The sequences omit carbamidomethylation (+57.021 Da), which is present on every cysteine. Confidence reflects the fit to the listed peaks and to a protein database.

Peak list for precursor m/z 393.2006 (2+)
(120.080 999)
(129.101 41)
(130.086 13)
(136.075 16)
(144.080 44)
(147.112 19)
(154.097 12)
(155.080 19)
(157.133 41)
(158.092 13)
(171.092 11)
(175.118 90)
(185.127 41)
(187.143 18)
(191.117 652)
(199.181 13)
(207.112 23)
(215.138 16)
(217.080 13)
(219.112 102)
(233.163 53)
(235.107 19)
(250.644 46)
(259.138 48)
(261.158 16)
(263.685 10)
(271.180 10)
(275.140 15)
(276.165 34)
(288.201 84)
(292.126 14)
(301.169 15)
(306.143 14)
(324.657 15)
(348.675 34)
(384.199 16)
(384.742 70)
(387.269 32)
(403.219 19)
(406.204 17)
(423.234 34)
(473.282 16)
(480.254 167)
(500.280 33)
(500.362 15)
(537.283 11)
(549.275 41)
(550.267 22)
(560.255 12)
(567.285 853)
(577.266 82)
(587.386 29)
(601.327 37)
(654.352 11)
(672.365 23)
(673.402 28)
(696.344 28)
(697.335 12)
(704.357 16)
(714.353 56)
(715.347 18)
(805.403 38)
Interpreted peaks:
120.08 imm F
567.29 y5
191.12 a2
480.25 y4
219.11 b2
175.12 y1
714.35 y6
259.14 y2-17
549.28 y5-18
276.17 y2
348.68 y6-18^2
423.23 y3
696.34 y6-18
207.11 int FS-28
235.11 int FS
406.20 y3-17
275.14 y5-18^2
306.14 b3
292.13 int FSG
158.09 y1-17
Plausible peptides:
- AFSGFTR (99%)
Modified residues: none | Formula: C36H52N10O10 | Calculated mass: 784.3868 Da | Error: -0.2 ppm | Bonds covered: 6 of 6 | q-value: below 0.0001 | Protein: Mec-8 protein (mec-8, G5ECJ4) | Location: 250-256 | Species: Caenorhabditis elegans

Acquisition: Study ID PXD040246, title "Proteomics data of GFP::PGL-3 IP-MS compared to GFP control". Taxon: Caenorhabditis elegans. Sample conditions: material: embryos; treatment: heat stress (26 °C); extract: GFP-Trap immunoprecipitation. Proteolysis was carried out with trypsin. Fragmentation was carried out by HCD, with Orbitrap Exploris 480 as the instrument.